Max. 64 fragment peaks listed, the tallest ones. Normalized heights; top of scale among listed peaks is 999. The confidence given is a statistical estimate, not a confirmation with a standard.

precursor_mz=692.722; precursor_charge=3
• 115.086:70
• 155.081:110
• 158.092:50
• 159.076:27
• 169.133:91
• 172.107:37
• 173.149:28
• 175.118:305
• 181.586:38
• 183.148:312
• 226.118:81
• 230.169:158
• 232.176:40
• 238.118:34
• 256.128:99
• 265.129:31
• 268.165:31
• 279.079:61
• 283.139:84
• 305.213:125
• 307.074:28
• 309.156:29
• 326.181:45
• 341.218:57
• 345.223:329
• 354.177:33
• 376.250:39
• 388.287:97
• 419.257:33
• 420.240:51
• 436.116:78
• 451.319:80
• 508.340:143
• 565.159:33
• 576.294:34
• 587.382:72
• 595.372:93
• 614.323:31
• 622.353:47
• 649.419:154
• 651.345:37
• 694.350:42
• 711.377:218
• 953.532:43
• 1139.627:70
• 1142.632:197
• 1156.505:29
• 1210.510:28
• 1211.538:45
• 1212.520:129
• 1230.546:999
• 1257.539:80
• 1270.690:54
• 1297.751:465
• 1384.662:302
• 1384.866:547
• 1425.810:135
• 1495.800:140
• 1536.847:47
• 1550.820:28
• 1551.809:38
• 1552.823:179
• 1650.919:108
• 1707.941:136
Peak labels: 175.118 -> y1 +R, 345.223 -> y3 +GL, 614.323 -> y6 +GPD, 711.377 -> y7 +P, 1297.751 -> y10 +PGK[+304.2071], 1425.810 -> y12 +GA, 1650.919 -> y14 +PQ, 1707.941 -> y15 +G, 159.076 -> b2 +TG, 256.128 -> b3 +P, 651.345 -> b7, 158.092 -> y1-NH3, 694.350 -> y7-NH3, 1536.847 -> y13-NH3, 238.118 -> b3-H2O, 226.118 -> internal GAP, 268.165 -> internal GPI, 283.139 -> internal GPQ, 354.177 -> internal PQGA, 587.382 -> internal PGK[+304.2071], 305.213 -> whole tag
Proposed peptide: TGPIGPQGAPGK[+304.2071]PGPDGLR
Match confidence: 0.99
Alternatives: none
Elemental formula: C85[13C]7H151N25[15N]2O27 | Theoretical neutral mass: 2075.1448 Da | Explained intensity: 34% | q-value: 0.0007 | Protein match: Collagen alpha-1(V) chain (Col5a1, O88207) | Protein's organism: Mus musculus

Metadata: Origin (species): Mus musculus. Sample conditions: material: chondrocytes; extract: total protein (unenriched); fraction: 10. enzyme=trypsin. MS/MS acquired on Orbitrap Fusion Lumos.